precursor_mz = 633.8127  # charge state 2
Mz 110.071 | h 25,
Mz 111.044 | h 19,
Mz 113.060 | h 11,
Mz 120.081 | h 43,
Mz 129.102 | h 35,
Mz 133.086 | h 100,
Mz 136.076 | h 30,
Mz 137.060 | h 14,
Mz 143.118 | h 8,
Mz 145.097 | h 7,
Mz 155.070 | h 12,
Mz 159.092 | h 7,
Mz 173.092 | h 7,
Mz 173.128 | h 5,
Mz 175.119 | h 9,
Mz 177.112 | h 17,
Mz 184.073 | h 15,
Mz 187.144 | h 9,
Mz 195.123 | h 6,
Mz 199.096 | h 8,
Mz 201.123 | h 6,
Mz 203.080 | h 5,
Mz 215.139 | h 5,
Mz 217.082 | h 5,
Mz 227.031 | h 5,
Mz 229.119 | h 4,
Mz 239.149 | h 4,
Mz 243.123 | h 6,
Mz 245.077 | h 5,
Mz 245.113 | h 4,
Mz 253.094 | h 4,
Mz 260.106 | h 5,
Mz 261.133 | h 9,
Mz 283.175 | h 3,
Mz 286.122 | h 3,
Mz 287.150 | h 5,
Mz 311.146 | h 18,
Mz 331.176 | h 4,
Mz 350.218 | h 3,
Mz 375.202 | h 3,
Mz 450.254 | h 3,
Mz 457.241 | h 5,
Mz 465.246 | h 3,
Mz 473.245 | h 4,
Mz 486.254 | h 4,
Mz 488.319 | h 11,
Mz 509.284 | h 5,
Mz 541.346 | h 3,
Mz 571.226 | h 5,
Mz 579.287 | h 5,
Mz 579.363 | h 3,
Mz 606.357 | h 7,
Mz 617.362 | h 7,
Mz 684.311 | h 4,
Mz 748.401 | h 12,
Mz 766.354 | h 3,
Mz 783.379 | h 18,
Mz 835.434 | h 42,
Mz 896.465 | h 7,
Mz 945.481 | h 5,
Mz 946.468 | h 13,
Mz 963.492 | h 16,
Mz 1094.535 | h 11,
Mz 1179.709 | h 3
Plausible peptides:
#1 ATMQSMESLLR | very high
Monoisotopic mass: 1265.6108 Da
Explained intensity: 21%
Source protein: Myomegalin (PDE4DIP, Q5VU43)
Protein positions: 532-542
Protein's organism: Homo sapiens
Neutral mass: 1265.611 Da
Order not fixed by the main ion series: A1-T2, S8-L10
Peak identities: 835.434 (y7), 963.492 (y8), 946.468 (y8-NH3), 748.401 (y6), 1094.535 (y9), 488.319 (y4), 175.119 (y1), 145.097 (a2), 173.092 (b2), 617.362 (y5), 945.481 (y8-H2O), 473.245 (y8-H2O^2+), 286.122 (b3-H2O)

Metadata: Sample from Homo sapiens. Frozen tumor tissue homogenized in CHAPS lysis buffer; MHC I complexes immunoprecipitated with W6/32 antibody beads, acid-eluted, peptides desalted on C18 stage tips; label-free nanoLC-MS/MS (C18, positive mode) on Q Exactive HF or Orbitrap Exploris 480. Enzyme: none (no digestion step).